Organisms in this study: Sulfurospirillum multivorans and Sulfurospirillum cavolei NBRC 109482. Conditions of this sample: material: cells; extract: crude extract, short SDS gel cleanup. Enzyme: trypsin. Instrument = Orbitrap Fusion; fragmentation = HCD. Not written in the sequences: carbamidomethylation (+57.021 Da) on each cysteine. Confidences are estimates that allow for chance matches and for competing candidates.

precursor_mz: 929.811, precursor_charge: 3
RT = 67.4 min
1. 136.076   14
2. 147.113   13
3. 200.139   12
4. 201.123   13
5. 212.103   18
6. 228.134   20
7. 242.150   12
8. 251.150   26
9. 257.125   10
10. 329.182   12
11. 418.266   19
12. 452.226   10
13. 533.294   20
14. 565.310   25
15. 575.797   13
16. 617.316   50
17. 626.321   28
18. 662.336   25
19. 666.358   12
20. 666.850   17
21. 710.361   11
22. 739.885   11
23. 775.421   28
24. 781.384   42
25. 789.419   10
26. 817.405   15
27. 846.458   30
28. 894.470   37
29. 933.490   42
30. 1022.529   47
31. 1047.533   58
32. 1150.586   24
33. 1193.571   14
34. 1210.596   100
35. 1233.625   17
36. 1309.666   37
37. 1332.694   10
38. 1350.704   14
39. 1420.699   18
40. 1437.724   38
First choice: IHSNITDLQQTVQVYNSALEDTAVK
Match probability: 99%
Modified residues: none; Theoretical neutral mass: 2786.4087 Da; Source protein: Methyl-accepting chemotaxis protein (SMUL_0302, A0AA86AJU1); Protein's organism: Sulfurospirillum multivorans; Precursor neutral mass: 2786.411 Da; Order not shown by the fragments: I1-H2, S3-N4, T22-V24
Fragment ions:
147.113 y1
418.266 y4
533.294 y5
662.336 y6
775.421 y7
846.458 y8
933.490 y9
1047.533 y10
1210.596 y11
1309.666 y12
1437.724 y13
251.150 b2
452.226 b4
565.310 b5
666.358 b6
781.384 b7
894.470 b8
1022.529 b9
1150.586 b10
575.797 b10++
626.321 b11++
1350.704 b12
739.885 b13++
789.419 b14++
201.123 y4-NH3++
1193.571 y11-NH3
1420.699 y13-NH3
710.361 y13-H2O++
1233.625 b11-H2O
617.316 b11-H2O++
1332.694 b12-H2O
666.850 b12-H2O++
200.139 NI-CO internal
228.134 NI internal
242.150 LQ internal
257.125 QQ internal
329.182 NIT internal
136.076 Imm-Y